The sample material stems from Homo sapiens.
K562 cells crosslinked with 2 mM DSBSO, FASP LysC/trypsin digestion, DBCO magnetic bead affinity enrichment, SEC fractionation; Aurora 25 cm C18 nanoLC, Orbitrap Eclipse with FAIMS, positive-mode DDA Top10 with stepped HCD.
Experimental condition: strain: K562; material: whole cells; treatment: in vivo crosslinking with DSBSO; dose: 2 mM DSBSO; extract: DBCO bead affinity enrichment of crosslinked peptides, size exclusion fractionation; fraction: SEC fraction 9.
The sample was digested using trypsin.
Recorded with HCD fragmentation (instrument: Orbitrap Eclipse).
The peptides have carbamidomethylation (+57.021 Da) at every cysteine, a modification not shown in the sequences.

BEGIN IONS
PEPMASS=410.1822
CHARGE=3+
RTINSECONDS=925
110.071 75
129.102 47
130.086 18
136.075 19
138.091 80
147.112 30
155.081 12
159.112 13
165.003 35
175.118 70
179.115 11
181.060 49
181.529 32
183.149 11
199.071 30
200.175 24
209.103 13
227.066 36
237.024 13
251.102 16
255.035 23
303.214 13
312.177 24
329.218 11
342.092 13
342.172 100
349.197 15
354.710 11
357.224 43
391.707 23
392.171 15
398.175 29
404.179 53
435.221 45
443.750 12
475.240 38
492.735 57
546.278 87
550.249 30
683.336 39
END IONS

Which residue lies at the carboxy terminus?
Arginine (R).

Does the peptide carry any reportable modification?
No, nothing to report.

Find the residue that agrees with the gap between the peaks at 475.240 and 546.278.
The separation is 71.038, consistent with alanine (A) at residue mass 71.037.

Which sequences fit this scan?
EDDSVHAYHR
Match probability: 99%

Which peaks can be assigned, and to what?
110.071 is imm. H, 136.075 is imm. Y, 175.118 is y1, 209.103 is int. HA, 227.066 is b2-H2O, 312.177 is y2, 342.092 is b3-H2O, 342.172 is y5++, 391.707 is y6++, 404.179 is precursor-H2O+++, 435.221 is y7++, 475.240 is y3, 492.735 is y8++, 546.278 is y4, 550.249 is y9++, 683.336 is y5

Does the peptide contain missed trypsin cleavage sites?
None were missed.

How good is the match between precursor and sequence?
We calculate m/z 410.1829, so the error is -1.7 ppm.